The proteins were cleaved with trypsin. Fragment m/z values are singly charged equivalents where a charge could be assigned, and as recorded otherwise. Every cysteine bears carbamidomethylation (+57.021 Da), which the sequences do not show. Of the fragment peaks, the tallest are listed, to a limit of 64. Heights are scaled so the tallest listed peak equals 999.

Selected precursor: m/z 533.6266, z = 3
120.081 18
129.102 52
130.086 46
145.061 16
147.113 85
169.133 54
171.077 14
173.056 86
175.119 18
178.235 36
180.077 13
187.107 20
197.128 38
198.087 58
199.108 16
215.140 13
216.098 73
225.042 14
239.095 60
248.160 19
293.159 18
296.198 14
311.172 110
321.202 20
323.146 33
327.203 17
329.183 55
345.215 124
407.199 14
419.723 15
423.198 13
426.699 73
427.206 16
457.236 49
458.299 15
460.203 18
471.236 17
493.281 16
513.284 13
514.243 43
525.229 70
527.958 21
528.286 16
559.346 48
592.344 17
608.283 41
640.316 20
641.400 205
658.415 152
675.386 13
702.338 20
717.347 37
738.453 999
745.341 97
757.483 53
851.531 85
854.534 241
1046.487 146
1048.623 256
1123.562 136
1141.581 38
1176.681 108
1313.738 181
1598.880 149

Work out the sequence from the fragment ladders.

From precursor m/z 533.6266 and charge 3+, the neutral mass comes to 1597.858 Da.

y ions read from the C-terminal end; the starting point is water plus a proton (19.018):
y1 147.113: +128.095 = K
y2 248.160: +101.047 = T
y3 345.215: +97.055 = P
y4 458.299: +113.084 = L/I
y5 559.346: +101.047 = T
y6 658.415: +99.069 = V
y7 757.483: +99.068 = V
y8 854.534: +97.051 = P
y(n) 1176.681: +322.147 = a gap that this step does not resolve
y(n) 1313.738: +137.057 = H
What remains between the final y ion and the whole peptide (MH+)? 285.13 = tentatively E + R, order unknown

The b-ion series, read from the N-terminus, with a start of 1.007 (one proton):
b(n) 173.056: +172.049 = tentatively D + G, order unknown
b(n) 423.198: +250.142 = tentatively H + L/I, order unknown
b(n) 608.283: +185.085 = tentatively A + N, or G + Q, order unknown
b(n) 745.341: +137.058 = H
b(n) 1141.581: +396.240 = a gap that this step does not resolve

From b 173.056, y 1313.738 and the neutral mass: 113.08 = L/I

The steps fix <gap 172.049>LH<gap 185.085>HPVVTLPTK, where a mass stands for residues that they leave open. L = Leu or Ile.

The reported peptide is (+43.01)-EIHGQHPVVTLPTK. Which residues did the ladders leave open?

(+43.01)-E weighs 172.048, for the gap of 172.049.
GQ weighs 185.080, for the gap of 185.085.
The whole peptide comes to 1597.858 Da, against 1597.858 measured.

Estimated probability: 0.90
Peak identities:
| m/z | ion |
|---|---|
| 129.102 | y1-H2O |
| 130.086 | y1-NH3 |
| 145.061 | a1 |
| 147.113 | y1 |
| 173.056 | b1 |
| 248.160 | y2 |
| 296.198 | PVV internal |
| 321.202 | y6-NH3++ |
| 323.146 | HGQ internal |
| 327.203 | y3-H2O |
| 345.215 | y3 |
| 423.198 | b3 |
| 458.299 | y4 |
| 471.236 | b8++ |
| 527.958 | precursor-NH3+++ |
| 559.346 | y5 |
| 608.283 | b5 |
| 658.415 | y6 |
| 717.347 | a6 |
| 745.341 | b6 |
| 757.483 | y7 |
| 854.534 | y8 |
| 1123.562 | b10-H2O |
| 1141.581 | b10 |
| 1176.681 | y11 |
| 1313.738 | y12 |
| 1598.880 | precursor |